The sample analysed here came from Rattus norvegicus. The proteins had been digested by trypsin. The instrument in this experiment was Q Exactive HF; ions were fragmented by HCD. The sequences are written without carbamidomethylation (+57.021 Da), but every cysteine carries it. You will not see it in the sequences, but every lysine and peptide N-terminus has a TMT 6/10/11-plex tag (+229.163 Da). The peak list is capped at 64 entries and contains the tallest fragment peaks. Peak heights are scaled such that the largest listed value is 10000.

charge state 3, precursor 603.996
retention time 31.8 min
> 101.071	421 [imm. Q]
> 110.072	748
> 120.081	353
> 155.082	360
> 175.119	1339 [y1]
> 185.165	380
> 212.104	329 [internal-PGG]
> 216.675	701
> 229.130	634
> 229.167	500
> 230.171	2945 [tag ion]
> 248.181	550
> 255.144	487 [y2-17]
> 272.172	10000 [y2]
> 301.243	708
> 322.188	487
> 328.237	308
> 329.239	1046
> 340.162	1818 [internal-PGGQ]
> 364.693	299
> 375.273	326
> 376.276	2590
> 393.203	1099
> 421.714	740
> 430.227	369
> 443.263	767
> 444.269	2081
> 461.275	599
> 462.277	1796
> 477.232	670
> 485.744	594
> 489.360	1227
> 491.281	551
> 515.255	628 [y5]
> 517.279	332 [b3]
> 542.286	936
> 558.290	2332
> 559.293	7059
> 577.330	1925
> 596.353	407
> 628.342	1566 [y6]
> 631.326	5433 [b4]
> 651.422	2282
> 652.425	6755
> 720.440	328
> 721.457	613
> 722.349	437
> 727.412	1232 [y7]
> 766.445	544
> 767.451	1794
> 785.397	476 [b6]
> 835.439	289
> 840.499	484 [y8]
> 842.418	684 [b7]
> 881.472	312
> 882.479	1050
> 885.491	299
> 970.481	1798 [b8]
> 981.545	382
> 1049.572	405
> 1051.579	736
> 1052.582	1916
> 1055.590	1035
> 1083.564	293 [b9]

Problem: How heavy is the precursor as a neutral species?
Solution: Take the m/z, subtract 1.00728, multiply what remains by 3, and you get 1808.966 Da.

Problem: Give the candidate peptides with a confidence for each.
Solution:
1) ETGNPGGQLVLAGDPR, 0.99

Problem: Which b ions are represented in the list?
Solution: b3, b4, b6, b7, b8 and b9.